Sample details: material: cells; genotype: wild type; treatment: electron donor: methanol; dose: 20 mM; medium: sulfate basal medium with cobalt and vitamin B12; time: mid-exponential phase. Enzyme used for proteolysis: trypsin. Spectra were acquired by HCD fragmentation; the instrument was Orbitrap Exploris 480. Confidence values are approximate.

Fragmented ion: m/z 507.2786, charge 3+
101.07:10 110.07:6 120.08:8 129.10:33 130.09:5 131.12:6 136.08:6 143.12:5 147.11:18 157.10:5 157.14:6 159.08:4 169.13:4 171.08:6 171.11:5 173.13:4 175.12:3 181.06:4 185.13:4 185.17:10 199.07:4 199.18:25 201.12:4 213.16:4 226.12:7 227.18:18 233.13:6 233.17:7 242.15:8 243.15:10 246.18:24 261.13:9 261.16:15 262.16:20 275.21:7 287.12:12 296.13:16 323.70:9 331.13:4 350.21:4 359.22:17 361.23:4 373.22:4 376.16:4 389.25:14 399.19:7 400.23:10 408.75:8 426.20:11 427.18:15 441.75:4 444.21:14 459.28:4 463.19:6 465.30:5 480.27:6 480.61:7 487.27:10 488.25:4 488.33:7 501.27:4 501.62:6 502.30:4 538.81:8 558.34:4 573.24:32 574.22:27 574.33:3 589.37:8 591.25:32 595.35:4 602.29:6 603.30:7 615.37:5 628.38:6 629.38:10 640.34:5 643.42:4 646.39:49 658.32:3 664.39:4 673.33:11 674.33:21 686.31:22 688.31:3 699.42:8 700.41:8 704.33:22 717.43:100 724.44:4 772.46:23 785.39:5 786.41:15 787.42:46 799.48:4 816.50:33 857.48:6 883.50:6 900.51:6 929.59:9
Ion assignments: 147.11 y1 +K; 275.21 y2 +K; 389.25 y3 +N; 488.33 y4 +V; 589.37 y5 +T; 646.39 y6 +G; 323.70 y6++; 717.43 y7 +A; 359.22 y7++; 816.50 y8 +V; 408.75 y8++; 929.59 y9 +I; 465.30 y9++; 538.81 y10++ +M[+15.9949]; 595.35 y11++ +L; 331.13 b3 +QSD; 444.21 b4 +L; 591.25 b5 +M[+15.9949]; 704.33 b6 +I; 129.10 y1-H2O; 130.09 y1-NH3; 628.38 y6-H2O; 699.42 y7-H2O; 700.41 y7-NH3; 350.21 y7-H2O++; 799.48 y8-NH3; 199.07 b2-NH3; 426.20 b4-H2O; 427.18 b4-NH3; 573.24 b5-H2O; 574.22 b5-NH3; 640.34 b6-CH4SO; 686.31 b6-H2O; 785.39 b7-H2O; 101.07 a1; 143.12 VA-CO internal; 159.08 GT internal; 171.11 VA internal; 173.13 TV-CO internal; 185.17 IV-CO internal; 201.12 TV internal; 213.16 IV internal; 233.13 LM[+15.9949]-CO internal; 243.15 NK internal; 261.13 LM[+15.9949] internal; 376.16 DLM[+15.9949] internal; 463.19 SDLM[+15.9949] internal
Proposed peptide: QSDLM[+15.9949]IVAGTVNKK
P(correct): 99%
Mods: oxidation on M5
Monoisotopic mass: 1518.8076 Da
Precursor error: +4.2 ppm
Explained intensity: 58%
Cleavages seen: 11 of 13
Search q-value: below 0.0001
Protein match: NADH-quinone oxidoreductase subunit B (nuoB, A0A4P6HM08)
Residues: 75-88
Measured neutral mass: 1518.814 Da
Order not shown by the fragments: Q1-D3
Looks chimeric with: LLLADNPTR/2 at m/z 506.80, with 175.12 y1; 227.18 b2; 373.22 y3; 487.27 y4; 602.29 y5; 673.33 y6